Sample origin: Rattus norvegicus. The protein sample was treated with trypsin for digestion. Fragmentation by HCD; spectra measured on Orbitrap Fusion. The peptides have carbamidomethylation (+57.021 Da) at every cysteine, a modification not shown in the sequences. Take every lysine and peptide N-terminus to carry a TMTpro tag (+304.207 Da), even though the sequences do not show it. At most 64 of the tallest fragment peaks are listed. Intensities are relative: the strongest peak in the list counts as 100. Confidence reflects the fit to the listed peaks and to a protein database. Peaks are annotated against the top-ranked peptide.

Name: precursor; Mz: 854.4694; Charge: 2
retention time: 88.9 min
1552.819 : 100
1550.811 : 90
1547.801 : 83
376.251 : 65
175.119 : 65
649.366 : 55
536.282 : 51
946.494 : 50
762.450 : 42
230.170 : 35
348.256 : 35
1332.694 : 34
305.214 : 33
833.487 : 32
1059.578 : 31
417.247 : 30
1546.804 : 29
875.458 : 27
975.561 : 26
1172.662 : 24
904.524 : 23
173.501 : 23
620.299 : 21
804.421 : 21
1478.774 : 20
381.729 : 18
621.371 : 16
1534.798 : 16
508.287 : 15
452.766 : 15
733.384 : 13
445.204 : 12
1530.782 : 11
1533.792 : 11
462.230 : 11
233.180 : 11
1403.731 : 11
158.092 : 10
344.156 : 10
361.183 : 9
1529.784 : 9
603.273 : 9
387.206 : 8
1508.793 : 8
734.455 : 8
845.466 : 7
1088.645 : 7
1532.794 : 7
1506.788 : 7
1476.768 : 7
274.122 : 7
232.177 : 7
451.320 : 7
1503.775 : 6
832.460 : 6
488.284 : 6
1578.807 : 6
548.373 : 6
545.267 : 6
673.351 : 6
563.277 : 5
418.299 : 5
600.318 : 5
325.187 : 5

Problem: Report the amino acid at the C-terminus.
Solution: Arginine (R).

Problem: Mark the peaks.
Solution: {"175.119": "y1", "361.183": "y3", "462.230": "y4", "563.277": "y5", "620.299": "y6", "733.384": "y7", "804.421": "y8", "875.458": "y9", "946.494": "y10", "1059.578": "y11", "1172.662": "y12", "1332.694": "y13", "376.251": "b1", "536.282": "b2", "649.366": "b3", "762.450": "b4", "833.487": "b5", "904.524": "b6", "975.561": "b7", "1088.645": "b8", "158.092": "y1-17", "344.156": "y3-17", "445.204": "y4-17", "545.267": "y5-18", "603.273": "y6-17", "348.256": "a1", "508.287": "a2", "621.371": "a3", "734.455": "a4", "845.466": "precursor-18(2+)", "274.122": "internal CL", "387.206": "internal CLL", "305.214": "intact tag"}

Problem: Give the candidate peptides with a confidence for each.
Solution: ACLLAAALGTTGER [confident, 99%]